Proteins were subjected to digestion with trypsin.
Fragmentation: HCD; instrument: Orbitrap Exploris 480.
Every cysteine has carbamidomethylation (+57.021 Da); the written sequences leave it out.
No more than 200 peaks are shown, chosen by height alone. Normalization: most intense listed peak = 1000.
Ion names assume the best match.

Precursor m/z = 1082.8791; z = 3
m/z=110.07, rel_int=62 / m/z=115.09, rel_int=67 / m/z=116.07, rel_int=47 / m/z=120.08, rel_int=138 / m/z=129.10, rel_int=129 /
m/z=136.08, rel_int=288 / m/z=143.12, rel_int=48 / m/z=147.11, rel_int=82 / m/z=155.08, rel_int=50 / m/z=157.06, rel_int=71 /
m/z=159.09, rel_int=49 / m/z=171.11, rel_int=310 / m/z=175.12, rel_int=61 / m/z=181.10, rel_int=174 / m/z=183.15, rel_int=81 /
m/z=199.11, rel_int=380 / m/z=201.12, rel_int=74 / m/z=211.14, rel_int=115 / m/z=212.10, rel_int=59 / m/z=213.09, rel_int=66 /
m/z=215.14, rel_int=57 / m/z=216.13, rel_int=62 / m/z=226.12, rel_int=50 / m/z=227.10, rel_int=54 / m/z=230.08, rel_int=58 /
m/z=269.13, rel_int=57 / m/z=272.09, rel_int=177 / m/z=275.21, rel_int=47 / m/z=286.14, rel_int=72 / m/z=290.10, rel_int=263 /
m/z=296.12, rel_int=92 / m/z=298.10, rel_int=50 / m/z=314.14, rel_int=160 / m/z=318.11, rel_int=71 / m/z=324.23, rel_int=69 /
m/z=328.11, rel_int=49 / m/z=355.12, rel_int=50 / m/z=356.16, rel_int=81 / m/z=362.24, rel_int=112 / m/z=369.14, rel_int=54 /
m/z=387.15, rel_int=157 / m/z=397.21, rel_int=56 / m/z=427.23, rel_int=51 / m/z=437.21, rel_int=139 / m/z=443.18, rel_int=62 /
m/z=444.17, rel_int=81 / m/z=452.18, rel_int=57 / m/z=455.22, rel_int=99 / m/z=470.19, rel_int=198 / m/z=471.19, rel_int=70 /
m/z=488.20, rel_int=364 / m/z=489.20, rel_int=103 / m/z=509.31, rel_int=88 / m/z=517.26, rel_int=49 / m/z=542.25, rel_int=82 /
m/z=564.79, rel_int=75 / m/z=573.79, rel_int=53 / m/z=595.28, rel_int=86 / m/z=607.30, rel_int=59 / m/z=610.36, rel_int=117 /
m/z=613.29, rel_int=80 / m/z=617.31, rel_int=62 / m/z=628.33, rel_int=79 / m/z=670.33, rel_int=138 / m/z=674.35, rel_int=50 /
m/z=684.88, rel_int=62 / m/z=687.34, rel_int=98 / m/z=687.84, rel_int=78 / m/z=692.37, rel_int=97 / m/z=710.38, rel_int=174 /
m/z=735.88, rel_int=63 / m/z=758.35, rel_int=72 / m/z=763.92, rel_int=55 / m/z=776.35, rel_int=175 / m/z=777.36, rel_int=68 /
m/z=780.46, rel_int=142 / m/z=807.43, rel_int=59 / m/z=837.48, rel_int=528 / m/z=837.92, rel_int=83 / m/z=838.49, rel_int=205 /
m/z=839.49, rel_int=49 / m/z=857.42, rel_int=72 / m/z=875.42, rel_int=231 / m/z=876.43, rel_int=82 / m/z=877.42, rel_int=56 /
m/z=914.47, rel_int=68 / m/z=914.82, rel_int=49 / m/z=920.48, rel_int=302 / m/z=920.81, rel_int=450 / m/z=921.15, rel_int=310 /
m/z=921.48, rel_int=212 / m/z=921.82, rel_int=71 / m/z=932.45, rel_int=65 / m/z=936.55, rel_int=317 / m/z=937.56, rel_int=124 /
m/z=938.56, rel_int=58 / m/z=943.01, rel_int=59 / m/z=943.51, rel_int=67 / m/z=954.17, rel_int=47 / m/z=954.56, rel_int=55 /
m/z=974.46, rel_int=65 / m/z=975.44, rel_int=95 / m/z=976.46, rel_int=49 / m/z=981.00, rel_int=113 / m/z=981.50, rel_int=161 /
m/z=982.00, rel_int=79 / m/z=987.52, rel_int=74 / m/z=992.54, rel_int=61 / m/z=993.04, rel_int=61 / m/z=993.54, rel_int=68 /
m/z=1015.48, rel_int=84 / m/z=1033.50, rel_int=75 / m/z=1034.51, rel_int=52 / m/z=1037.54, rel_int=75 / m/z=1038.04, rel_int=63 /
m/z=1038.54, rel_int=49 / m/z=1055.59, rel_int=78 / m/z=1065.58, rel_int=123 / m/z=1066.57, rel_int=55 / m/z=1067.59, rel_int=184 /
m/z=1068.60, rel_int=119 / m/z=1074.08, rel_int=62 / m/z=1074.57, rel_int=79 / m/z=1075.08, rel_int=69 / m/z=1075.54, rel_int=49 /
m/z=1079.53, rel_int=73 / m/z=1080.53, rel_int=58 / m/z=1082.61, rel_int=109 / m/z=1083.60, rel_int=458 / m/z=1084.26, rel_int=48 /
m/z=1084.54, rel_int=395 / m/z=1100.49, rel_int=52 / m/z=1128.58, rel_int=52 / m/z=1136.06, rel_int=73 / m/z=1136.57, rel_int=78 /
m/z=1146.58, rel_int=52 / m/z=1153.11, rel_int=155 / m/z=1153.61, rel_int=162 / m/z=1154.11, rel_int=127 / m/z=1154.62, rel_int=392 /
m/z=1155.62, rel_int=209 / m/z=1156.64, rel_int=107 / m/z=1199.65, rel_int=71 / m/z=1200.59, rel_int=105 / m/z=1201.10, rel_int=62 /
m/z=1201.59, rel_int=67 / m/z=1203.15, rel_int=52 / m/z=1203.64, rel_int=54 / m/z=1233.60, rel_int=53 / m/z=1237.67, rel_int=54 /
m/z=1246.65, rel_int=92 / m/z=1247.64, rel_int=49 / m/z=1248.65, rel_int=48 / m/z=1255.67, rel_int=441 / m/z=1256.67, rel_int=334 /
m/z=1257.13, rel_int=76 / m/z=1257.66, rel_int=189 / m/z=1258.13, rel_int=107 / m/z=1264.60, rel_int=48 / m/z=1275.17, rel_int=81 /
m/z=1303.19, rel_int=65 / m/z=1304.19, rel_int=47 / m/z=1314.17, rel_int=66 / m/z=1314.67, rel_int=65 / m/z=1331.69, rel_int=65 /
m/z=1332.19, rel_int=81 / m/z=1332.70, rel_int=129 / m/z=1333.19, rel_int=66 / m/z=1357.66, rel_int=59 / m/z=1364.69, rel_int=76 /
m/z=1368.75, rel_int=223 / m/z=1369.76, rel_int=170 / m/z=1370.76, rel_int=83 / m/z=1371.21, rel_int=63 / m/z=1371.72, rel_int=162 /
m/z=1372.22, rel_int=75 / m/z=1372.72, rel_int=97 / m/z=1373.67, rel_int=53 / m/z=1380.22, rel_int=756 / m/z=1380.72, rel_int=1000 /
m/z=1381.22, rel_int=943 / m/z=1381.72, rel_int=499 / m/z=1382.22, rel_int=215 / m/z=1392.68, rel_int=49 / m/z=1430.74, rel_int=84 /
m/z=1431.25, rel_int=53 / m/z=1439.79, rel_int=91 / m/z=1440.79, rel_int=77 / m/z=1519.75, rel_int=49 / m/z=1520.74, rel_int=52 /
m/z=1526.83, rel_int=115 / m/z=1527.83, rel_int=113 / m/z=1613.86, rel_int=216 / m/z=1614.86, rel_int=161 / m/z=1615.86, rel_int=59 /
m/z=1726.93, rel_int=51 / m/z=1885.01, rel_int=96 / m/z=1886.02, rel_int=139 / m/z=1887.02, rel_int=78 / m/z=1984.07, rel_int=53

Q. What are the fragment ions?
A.
y1 +K: 147.11
y2 +K: 275.21
y3 +S: 362.24
y4 +F: 509.31
y5 +T: 610.36
y7 +GL: 780.46
y8 +G: 837.48
y9 +V: 936.55
y10 +M: 1067.59
y11 +S: 1154.62
y12 +T: 1255.67
y13 +L: 1368.75
y13++: 684.88
y14 +A: 1439.79
y15 +S: 1526.83
y15++: 763.92
y16 +S: 1613.86
y16++: 807.43
y17 +L: 1726.93
y19 +GT: 1885.01
y19++: 943.01
y20 +V: 1984.07
y20++: 992.54
y21++ +Y: 1074.08
y23++ +SA: 1153.11
y27++: 1303.19
y28++ +G: 1331.69
y29++ +P: 1380.22
y30++ +T: 1430.74
b3 +SSD: 290.10
b4 +P: 387.15
b5 +T: 488.20
b13: 1100.49
y1-H2O: 129.10
y12-H2O: 1237.67
y29-H2O++: 1371.21
y29-NH3++: 1371.72
b2-H2O: 157.06
b3-H2O: 272.09
b4-H2O: 369.14
b5-H2O: 470.19
int GL-CO: 143.12
int PG: 155.08
int GL: 171.11
int PT-H2O: 181.10
int PT: 199.11
int LS: 201.12
int PGG: 212.10
int DP: 213.09
int TL: 215.14
int SK: 216.13
int PGGG: 269.13
int DPT-H2O: 296.12
int DPT: 314.14
int PGGGS: 356.16
int PGGGSV: 455.22
immonium F: 120.08
immonium Y: 136.08
b5-H2O 13C: 471.19
b5 13C: 489.20
y8 13C: 838.49
y8 13C2: 839.49
y9 13C: 937.56
y9 13C2: 938.56
y19++ 13C: 943.51
y20++ 13C: 993.04
y20++ 13C2: 993.54
y10 13C: 1068.60
y23++ 13C: 1153.61
y23++ 13C2: 1154.11
y11 13C: 1155.62
y11 13C2: 1156.64
y12 13C: 1256.67
y28++ 13C: 1332.19
y28++ 13C2: 1332.70
y28++ 13C3: 1333.19
y13 13C: 1369.76
y13 13C2: 1370.76
y29-NH3++ 13C: 1372.22
y29-NH3++ 13C2: 1372.72
y29++ 13C: 1380.72
y29++ 13C2: 1381.22
y29++ 13C3: 1381.72
y30++ 13C: 1431.25
y14 13C: 1440.79
y15 13C: 1527.83
y16 13C: 1614.86
y16 13C2: 1615.86
y19 13C: 1886.02
y19 13C2: 1887.02

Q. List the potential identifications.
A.
  SSDPTPGGGSVSAYVGTLSSALTSMVGGLTFSKK (confidence 99%)

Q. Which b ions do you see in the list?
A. b3, b4, b5 and b13.